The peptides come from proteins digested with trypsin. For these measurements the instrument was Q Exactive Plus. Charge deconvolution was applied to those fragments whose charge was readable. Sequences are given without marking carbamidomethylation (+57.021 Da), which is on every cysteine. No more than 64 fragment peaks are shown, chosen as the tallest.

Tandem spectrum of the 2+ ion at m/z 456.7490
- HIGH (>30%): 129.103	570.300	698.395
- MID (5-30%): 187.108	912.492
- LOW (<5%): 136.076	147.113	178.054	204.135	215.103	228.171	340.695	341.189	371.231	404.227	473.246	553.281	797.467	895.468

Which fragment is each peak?
a2 187.108
b2 215.103
int. VK 228.171
y7-H2O++ 340.695
y7-NH3++ 341.189
y5 473.246
y6 570.300
y7 698.395
y8 797.467
precursor 912.492

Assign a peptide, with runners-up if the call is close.
DVKPGSGPR
Conf.: secure

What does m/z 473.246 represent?
The signal at m/z 473.246 is annotated y5: the last 5 residues (GSGPR), charge 1+.